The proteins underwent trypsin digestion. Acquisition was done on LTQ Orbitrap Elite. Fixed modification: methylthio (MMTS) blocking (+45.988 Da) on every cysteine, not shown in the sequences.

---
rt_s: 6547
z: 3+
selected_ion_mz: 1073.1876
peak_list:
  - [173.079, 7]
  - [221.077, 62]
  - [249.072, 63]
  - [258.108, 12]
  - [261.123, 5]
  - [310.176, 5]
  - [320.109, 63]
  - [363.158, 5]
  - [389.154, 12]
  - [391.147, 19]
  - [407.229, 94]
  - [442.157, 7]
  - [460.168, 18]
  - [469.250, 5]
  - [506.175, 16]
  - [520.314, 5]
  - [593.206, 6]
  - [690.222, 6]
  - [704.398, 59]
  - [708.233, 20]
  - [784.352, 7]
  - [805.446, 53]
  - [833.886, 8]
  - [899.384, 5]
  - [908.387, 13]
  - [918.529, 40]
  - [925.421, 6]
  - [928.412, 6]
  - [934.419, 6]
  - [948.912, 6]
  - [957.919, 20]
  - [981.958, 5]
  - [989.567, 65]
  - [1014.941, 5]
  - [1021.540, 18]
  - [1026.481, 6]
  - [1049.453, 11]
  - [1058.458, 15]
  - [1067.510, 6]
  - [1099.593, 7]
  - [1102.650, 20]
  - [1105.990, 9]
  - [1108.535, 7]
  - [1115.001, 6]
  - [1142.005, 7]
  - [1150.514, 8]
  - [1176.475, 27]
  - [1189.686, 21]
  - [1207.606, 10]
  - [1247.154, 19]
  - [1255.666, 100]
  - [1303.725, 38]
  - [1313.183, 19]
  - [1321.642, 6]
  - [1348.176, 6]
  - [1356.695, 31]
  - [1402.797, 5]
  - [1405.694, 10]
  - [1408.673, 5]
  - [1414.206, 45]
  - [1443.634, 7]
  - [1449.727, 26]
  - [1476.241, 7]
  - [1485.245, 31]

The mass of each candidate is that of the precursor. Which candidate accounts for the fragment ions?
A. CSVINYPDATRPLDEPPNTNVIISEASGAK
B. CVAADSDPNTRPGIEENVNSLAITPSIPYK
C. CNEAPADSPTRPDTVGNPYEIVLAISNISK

CVAADSDPNTRPGIEENVNSLAITPSIPYK, listed as B. The number of matched b and y ions is 0 for A, 33 for B and 0 for C.

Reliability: firm
Identified fragments: a2+ = 221.077 | b2+ = 249.072 | internal AAD = 258.108 | internal PY = 261.123 | y2+ = 310.176 | b3+ = 320.109 | b4+ = 391.147 | y3+ = 407.229 | internal PNTR = 469.250 | b5+ = 506.175 | y4+ = 520.314 | b6+ = 593.206 | b7-H2O+ = 690.222 | y6+ = 704.398 | b7+ = 708.233 | y7+ = 805.446 | b17-H2O++ = 899.384 | b17++ = 908.387 | y8+ = 918.529 | b18-H2O++ = 948.912 | b18++ = 957.919 | y9+ = 989.567 | b19++ = 1014.941 | y19++ = 1021.540 | b20-H2O++ = 1049.453 | b20++ = 1058.458 | parent-NH3+++ = 1067.510 | y20++ = 1099.593 | y10+ = 1102.650 | b21-H2O++ = 1105.990 | b21++ = 1115.001 | b22-NH3++ = 1142.005 | b22++ = 1150.514 | b11+ = 1176.475 | y11+ = 1189.686 | y23-NH3++ = 1247.154 | y23++ = 1255.666 | y12+ = 1303.725 | y24++ = 1313.183 | y25-NH3++ = 1348.176 | y25++ = 1356.695 | y13+ = 1402.797 | y26-NH3++ = 1405.694 | y26++ = 1414.206 | b14+ = 1443.634 | y27++ = 1449.727 | y28-H2O++ = 1476.241 | y28++ = 1485.245